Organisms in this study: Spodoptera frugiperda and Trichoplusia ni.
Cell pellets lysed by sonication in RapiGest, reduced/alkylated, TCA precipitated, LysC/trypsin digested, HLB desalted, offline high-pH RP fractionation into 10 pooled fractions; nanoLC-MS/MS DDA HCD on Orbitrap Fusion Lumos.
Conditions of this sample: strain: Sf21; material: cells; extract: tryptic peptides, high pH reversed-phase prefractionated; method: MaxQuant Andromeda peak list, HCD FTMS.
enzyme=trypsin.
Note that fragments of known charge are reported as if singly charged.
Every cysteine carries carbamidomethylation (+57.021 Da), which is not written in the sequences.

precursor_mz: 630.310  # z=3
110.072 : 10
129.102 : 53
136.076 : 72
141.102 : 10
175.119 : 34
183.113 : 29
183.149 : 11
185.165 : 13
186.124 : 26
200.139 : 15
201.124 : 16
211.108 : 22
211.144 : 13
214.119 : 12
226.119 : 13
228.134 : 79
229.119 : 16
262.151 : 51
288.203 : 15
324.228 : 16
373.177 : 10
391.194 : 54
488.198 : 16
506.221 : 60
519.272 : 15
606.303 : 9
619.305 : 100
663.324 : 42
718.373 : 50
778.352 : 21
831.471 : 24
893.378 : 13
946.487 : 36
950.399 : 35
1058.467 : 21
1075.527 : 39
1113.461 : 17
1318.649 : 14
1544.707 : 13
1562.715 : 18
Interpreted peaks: [(175.119, "y1 +R"), (262.151, "y2 +S"), (391.194, "y3 +E"), (506.221, "y4 +D"), (619.305, "y5 +I"), (718.373, "y6 +V"), (946.487, "y8 +DL"), (1075.527, "y9 +E"), (1318.649, "y11 +DK"), (1562.715, "y13 +ED"), (228.134, "b2 +IN"), (1058.467, "b9"), (1544.707, "y13-H2O"), (211.108, "b2-NH3"), (200.139, "a2"), (186.124, "NV-CO internal"), (201.124, "VE-CO internal"), (214.119, "NV internal"), (229.119, "VE internal"), (488.198, "EDDK internal")]
Peptide: INVEDDKEDLVIDESR (secure, 99%)
Modifications: none
Theoretical neutral mass: 1887.9062 Da
Matched intensity: 61%
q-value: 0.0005
Stretches of unproven order: I1-N2, E4-D5, D6-K7